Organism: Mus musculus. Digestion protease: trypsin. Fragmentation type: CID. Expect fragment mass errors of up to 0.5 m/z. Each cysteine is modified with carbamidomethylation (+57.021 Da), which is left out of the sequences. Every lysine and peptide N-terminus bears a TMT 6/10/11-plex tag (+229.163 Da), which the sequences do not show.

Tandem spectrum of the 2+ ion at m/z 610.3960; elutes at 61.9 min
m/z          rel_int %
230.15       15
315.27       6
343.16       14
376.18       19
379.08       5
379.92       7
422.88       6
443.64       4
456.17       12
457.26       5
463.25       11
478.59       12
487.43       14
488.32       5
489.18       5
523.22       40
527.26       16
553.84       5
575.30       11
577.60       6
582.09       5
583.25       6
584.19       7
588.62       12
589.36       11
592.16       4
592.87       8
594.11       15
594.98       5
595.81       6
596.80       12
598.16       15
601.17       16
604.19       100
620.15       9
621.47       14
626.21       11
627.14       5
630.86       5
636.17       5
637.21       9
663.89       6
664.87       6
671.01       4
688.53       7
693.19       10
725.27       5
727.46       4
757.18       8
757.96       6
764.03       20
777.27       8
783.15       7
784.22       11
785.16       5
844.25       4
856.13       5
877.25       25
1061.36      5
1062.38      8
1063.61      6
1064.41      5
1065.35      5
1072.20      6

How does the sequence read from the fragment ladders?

Given a precursor m/z of 610.3960 and a charge of 2+, the neutral mass equals 1218.777 Da.

Starting from water plus a proton (19.018), the y series reads from the C-terminus:
y1 376.18: +357.16 = K(+229.16)
y2 463.25: +87.07 = S
y3 594.11: +130.86 = M
y4 693.19: +99.08 = V
y5 764.03: +70.84 = A
y6 877.25: +113.22 = L/I
What is left from the last y ion to MH+: 342.53 = L/I with the terminal +229.16

b series from the N-terminal end, starting value H+ (1.007):
b1 343.16: +342.15 = L/I with the terminal +229.16
b2 456.17: +113.01 = L/I
b3 527.26: +71.09 = A
b4 626.21: +98.95 = V
b5 757.18: +130.97 = M
b6 844.25: +87.07 = S
How far from the last b ion to MH+ minus water? 357.52 = K(+229.16)

Match = IIAVMSK, mass (calc.) = 1218.778 Da. The masses do not tell L from I, so that choice is not read from the ladders.

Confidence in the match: confident
Interpreted peaks: y1 = 376.18, y2 = 463.25, y3 = 594.11, y4 = 693.19, y5 = 764.03, y6 = 877.25, b1 = 343.16, b2 = 456.17, b3 = 527.26, b4 = 626.21, b5 = 757.18, b6 = 844.25, p-H2O++ = 601.17, y3 iso1 = 594.98, b4 iso1 = 627.14